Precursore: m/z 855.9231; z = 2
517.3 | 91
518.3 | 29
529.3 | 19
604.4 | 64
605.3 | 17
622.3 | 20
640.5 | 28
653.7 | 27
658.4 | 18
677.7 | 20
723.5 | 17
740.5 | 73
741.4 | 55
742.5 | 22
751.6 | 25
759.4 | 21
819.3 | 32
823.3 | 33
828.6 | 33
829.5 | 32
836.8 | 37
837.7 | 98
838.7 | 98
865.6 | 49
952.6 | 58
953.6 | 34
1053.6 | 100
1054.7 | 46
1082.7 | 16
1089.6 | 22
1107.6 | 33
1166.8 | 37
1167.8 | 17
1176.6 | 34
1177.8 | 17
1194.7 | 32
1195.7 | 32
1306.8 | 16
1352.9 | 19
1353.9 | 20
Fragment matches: {"y4": 517.3, "y5 +S": 604.4, "y6 +F": 751.6, "y8 +GG": 865.6, "y9 +S": 952.6, "y10 +T": 1053.6, "y11 +I": 1166.8, "y13 +GE": 1352.9, "b7": 658.4, "b8 +T": 759.4, "b12": 1107.6, "b13 +S": 1194.7, "b7-18": 640.5, "b9-18": 828.6, "b12-18": 1089.6, "y4 iso1": 518.3, "y5 iso1": 605.3, "y9 iso1": 953.6, "y10 iso1": 1054.7, "y11 iso1": 1167.8, "y13 iso1": 1353.9}
Call: GTSIGEITSGGFSPC(+57.02)LK [99%]
Cleavages seen: 8 of 16

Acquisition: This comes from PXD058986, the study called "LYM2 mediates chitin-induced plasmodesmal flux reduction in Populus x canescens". The sample analysed here came from Populus tremula x Populus alba. The study asks whether poplar LYM2 paralogs and PcLYM2-2 splice variants are made as proteins and bind chitin. Leaf protein extracts of soil-grown grey poplar were enriched on chitin magnetic beads, and the pull-downs were separated by SDS-PAGE, digested in-gel and analysed by LC-MS/MS; there is no control group. Conditions of this sample: strain: INRA 717-1B4; material: leaf; extract: chitin bead affinity pull-down, SDS-PAGE gel slice in-gel tryptic digest. Digestion of the proteins employed trypsin. Analysis was carried out on LTQ Orbitrap Velos. Fragment masses are of low resolution, good to about 0.5 m/z.